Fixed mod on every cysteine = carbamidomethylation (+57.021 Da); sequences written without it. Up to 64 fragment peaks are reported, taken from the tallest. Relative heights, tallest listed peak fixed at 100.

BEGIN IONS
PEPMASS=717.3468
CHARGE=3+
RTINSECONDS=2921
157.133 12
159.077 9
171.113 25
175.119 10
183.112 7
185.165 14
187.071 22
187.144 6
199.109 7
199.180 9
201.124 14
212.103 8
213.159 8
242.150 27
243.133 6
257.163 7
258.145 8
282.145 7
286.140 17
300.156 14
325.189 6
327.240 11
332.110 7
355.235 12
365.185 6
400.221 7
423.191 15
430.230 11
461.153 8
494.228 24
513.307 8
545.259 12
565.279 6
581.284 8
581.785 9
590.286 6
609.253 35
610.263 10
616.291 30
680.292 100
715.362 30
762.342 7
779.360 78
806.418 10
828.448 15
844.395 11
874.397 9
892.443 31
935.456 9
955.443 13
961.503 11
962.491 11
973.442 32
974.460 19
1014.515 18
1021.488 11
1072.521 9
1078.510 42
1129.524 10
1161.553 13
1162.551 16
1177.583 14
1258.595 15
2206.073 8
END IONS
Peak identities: y6 = 680.292, y7 = 779.360, y10 = 1078.510, y5 = 609.253, b10 = 973.442, y8 = 892.443, b8 = 715.362, y6-CH4SO = 616.291, b3 = 242.150, b2 = 171.113, y4 = 494.228, internal GE = 187.071, y10-CH4SO = 1014.515, internal EVG = 286.140, y8-CH4SO = 828.448, b13 = 1258.595, y3 = 423.191, internal GEL = 300.156, internal LV-CO = 185.165, internal IS = 201.124, y11 = 1177.583, b10-H2O = 955.443, b4 = 355.235, y5-CH4SO = 545.259, y9 = 1021.488, y4-CH4SO = 430.230, b9 = 844.395, a4 = 327.240, b12 = 1129.524, internal SA = 159.077, b11 = 1072.521, b6 = 513.307, internal LV = 213.159, y2-H2O = 258.145, internal SDEE = 461.153, y3²⁺ = 212.103, internal GEL-H2O = 282.145, internal SDE = 332.110, y7-NH3 = 762.342, internal IS-H2O = 183.112, internal EL = 243.133
Leading candidate: VAAISASDEEVGELVADAM(+15.99)EK
Estimated probability: 0.99
Other candidates: none
Mods: oxidation on M19
Formula: C89H148N22O37S
Precursor error: +4.1 ppm
Neutral mass: 2149.019 Da

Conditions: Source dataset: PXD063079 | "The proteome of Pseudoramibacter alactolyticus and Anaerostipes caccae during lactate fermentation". Organisms in this study: Anaerostipes caccae and Pseudoramibacter alactolyticus. The sample: material: cells; time: mid-exponential phase. The protein sample was treated with trypsin for digestion. Instrument = Q Exactive; fragmentation = HCD.